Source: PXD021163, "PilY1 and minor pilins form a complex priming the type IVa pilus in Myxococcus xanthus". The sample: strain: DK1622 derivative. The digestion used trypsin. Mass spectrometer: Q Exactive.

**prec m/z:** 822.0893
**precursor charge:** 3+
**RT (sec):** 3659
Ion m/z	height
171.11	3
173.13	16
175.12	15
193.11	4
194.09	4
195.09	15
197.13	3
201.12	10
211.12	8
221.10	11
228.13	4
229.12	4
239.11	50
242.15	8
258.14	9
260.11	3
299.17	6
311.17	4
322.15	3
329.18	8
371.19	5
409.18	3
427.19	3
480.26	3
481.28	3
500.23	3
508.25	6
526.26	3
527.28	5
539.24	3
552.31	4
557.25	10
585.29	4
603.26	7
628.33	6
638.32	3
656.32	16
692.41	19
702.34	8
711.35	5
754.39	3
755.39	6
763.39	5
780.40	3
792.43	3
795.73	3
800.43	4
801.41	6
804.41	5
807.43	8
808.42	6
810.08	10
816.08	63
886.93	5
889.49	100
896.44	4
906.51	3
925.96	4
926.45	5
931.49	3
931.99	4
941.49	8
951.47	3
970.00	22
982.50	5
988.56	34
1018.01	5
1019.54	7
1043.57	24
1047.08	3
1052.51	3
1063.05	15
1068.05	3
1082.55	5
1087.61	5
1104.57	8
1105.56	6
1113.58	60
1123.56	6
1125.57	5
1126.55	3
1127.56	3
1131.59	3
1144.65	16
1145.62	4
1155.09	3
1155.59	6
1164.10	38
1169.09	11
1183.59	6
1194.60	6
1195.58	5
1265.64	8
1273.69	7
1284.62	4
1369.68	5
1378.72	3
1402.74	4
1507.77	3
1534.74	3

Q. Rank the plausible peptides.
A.
1. HTTSVGGWIRPNDHVDVIGTFR (prob. 99%)

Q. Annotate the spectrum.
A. 171.11 [internal IG]; 175.12 [y1+]; 211.12 [a2+]; 221.10 [b2-H2O+]; 239.11 [b2+]; 322.15 [b3-H2O+]; 409.18 [b4-H2O+]; 427.19 [b4+]; 480.26 [y4+]; 508.25 [b5-H2O+]; 526.26 [b5+]; 692.41 [y6+]; 702.34 [b13-H2O++]; 711.35 [b13++]; 754.39 [y13-H2O++]; 763.39 [y13++]; 807.43 [y7+]; 816.08 [precursor-H2O+++]; 886.93 [b16++]; 906.51 [y8+]; 941.49 [y16++]; 970.00 [y17++]; 1019.54 [y18++]; 1043.57 [y9+]; 1063.05 [y19++]; 1104.57 [y20-H2O++]; 1113.58 [y20++]; 1155.09 [y21-H2O++]; 1155.59 [y21-NH3++]; 1164.10 [y21++]; 1369.68 [y12+]; 1507.77 [y13-H2O+]
Likely co-fragmented peptide: AAVEEGVVPGGGVAYIR, 2+, precursor 822.44. Ions: 242.15 [b3+]; 371.19 [b4+]; 500.23 [b5+]; 557.25 [b6+]; 656.32 [b7+]; 755.39 [b8+]; 889.49 [y9+]; 988.56 [y10+]; 1144.65 [y12+]; 1273.69 [y13+]; 1402.74 [y14+]